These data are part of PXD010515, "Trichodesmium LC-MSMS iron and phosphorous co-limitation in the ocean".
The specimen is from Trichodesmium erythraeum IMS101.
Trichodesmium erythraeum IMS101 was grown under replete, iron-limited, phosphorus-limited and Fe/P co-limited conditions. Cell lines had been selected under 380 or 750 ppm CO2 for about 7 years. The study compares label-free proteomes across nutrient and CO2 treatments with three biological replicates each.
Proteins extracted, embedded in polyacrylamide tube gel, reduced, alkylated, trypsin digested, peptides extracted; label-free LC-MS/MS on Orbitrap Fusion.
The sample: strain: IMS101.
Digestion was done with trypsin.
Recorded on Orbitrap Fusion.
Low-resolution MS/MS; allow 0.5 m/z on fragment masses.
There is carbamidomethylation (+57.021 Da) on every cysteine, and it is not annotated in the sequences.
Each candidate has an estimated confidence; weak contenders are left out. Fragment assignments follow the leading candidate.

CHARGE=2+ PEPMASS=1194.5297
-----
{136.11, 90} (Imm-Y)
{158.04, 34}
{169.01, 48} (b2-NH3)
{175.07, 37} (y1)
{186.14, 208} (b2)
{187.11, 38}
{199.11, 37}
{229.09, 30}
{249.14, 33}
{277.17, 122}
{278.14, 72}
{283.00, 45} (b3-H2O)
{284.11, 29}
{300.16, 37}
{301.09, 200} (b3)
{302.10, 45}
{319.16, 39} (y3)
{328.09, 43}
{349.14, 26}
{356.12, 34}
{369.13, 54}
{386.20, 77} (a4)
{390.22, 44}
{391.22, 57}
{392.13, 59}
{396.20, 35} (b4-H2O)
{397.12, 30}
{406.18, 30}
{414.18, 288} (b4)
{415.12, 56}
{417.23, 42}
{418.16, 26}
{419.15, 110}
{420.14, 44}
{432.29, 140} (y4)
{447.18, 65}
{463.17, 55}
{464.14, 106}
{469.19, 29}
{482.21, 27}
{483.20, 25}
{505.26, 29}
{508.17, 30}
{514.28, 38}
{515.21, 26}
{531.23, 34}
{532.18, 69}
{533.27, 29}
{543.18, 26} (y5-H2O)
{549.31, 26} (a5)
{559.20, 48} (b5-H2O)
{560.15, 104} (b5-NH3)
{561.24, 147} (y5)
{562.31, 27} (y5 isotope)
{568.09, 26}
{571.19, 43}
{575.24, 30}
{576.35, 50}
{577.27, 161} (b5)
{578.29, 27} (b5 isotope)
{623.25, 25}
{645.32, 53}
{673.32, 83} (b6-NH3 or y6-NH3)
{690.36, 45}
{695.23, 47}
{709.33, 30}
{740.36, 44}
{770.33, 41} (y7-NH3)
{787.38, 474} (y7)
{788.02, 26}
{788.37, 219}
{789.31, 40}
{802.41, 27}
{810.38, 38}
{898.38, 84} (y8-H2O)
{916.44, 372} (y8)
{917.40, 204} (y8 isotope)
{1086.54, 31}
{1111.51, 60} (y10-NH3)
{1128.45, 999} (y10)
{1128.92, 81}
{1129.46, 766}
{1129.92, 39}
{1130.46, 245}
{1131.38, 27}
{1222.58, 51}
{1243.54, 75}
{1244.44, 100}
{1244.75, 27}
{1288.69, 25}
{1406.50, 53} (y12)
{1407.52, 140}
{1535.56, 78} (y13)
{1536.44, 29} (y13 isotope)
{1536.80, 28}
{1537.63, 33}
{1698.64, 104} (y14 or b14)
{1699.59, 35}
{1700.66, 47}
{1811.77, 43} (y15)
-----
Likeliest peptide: NADIYLYEYDPDEPEELGSR 0.99
Modifications: none
Calculated mass: 2387.0441 Da
Mass error: +0.3 ppm
Bond coverage: 13 of 19
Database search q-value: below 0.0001
From protein: Peptidase-like (Tery_1892, Q114C6)
Taxon: Trichodesmium erythraeum
Order taken from the database: N1-A2, L6-Y7, Y9-D10, P11-D12, P14-E15, G18-S19